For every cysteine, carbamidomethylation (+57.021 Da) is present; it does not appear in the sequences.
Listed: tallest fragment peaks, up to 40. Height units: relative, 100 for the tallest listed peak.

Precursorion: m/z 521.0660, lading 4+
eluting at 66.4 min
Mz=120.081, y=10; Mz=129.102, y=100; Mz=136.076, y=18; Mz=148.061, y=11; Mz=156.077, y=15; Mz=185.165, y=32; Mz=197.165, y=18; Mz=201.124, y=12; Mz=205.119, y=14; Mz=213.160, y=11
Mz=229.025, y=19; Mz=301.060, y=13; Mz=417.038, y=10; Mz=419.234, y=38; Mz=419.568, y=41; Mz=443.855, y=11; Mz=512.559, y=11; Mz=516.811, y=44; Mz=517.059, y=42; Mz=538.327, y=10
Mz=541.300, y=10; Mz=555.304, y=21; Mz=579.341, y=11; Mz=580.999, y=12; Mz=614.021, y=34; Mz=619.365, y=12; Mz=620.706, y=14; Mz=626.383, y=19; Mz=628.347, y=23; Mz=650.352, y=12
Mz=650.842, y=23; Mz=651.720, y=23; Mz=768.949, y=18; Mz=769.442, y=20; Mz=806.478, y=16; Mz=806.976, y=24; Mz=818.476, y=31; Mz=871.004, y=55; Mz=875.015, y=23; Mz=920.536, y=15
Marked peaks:
y(2): 205.119
p-17^4: 516.811
p-17^4 isotope: 517.059
y(15)^3: 580.999
y(16)^3: 614.021
b(11)^2: 619.365
b(16)^3: 626.383
y(17)^3: 651.720
y(14)^2: 806.478
y(14)^2 isotope: 806.976
b(14)^2: 818.476
y(15)^2: 871.004
b(15)^2: 875.015
y(16)^2: 920.536
Best candidate: KLVEQLRIEAGIERIKVS
Certainty: 90%
Chemical formula: C92H165N27O27 | Explained intensity: 41% | Cleavages seen: 8 of 17 | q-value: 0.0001 | Protein match: Guanine nucleotide-binding protein G(I)/G(S)/G(O) subunit gamma-7 (GNG7, O60262) | Location: 12-29 | Protein's organism: Homo sapiens

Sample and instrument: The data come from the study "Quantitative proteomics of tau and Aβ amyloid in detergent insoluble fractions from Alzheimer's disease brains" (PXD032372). The sample analysed here came from Homo sapiens. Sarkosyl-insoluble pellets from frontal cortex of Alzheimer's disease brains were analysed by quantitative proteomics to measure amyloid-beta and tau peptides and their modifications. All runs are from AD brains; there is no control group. Sample conditions: material: frontal cortex; clinical group: Alzheimer's disease. Digestion enzyme: Lys-N. Spectra from Orbitrap Eclipse, fragmentation method HCD.